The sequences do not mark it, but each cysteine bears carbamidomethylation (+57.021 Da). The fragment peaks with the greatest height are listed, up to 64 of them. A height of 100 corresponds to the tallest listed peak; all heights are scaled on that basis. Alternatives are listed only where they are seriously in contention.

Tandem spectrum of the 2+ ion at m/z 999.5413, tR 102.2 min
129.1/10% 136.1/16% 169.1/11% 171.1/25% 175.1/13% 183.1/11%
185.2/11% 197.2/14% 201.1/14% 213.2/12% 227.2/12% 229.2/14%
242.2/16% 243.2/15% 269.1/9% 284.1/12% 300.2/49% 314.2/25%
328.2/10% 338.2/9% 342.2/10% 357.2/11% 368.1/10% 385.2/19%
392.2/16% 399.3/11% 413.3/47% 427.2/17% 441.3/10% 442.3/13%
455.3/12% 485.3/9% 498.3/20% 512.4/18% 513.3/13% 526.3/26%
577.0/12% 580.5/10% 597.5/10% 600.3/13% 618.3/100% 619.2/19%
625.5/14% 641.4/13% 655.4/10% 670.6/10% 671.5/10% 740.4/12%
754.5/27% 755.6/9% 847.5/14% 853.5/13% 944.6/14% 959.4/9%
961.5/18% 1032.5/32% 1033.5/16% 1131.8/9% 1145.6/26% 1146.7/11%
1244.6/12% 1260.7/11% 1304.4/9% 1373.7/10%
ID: VAELIVEVLANTQPEGTSK (almost certain, 99%)
Calculated monoisotopic mass: 1997.0681 Da | Precursor mass error: -0.0 ppm | Matched intensity: 53% | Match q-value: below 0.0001 | Neutral mass: 1997.068 Da | Residues the ladder does not order: V1-A2, T12-Q13, P14-E15, G16-K19
Assignments: 129.1 (y1-H2O) | 171.1 (b2) | 300.2 (b3) | 385.2 (a4) | 392.2 (y4) | 413.3 (b4) | 498.3 (a5) | 526.3 (b5) | 597.5 (a6) | 600.3 (y6-H2O) | 618.3 (y6) | 619.2 (y6 13C) | 625.5 (b6) | 754.5 (b7) | 755.6 (b7 13C) | 847.5 (y8) | 853.5 (b8) | 961.5 (y9) | 1032.5 (y10) | 1033.5 (y10 13C) | 1145.6 (y11) | 1146.7 (y11 13C) | 1244.6 (y12) | 1373.7 (y13)

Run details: Organism: Mycolicibacterium smegmatis. Recorded for this sample: material: whole cells; medium: Middlebrook 7H9; time: mid-exponential phase (OD600 0.8); genotype: wild type. For digestion, trypsin was used. Instrument used: Orbitrap Fusion. Fragment m/z values are accurate only to about 0.5.